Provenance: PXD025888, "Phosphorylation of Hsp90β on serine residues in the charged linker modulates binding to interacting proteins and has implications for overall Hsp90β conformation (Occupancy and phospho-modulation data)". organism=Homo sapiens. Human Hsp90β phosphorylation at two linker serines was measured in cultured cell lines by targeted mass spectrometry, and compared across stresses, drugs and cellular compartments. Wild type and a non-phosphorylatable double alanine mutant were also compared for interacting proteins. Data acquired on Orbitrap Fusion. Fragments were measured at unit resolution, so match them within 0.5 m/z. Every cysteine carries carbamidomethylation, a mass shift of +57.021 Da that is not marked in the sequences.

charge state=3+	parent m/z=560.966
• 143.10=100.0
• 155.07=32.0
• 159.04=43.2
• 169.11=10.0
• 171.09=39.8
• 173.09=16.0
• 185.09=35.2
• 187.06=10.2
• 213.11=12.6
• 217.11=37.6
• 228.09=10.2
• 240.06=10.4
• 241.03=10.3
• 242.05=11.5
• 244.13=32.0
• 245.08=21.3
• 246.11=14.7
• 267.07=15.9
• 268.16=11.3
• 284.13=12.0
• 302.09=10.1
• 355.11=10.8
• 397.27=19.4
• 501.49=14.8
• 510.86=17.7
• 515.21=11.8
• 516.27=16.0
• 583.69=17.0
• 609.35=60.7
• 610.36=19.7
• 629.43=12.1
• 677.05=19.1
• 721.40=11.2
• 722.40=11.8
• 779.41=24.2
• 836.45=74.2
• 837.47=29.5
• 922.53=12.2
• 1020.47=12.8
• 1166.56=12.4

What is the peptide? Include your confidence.
GLASWDEGHVLTFLK[Label:13C(6)15N(2)]
Estimated probability: 99%

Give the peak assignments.
  155.07 y1
  516.27 y4
  629.43 y5
  922.53 y8
  1166.56 y10
  677.05 y11++
  171.09 b2
  242.05 b3
  515.21 b5
  397.27 y3-H2O
  143.10 a2
  583.69 y10++ or b11++
  159.04 imm(W)

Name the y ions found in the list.
y1, y4, y5, y8, y10 and y11.

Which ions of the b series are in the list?
b2, b3 and b5.

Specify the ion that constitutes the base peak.
m/z 143.10 is identified as a2, representing the first 2 residues (GL), charge 1+, minus CO.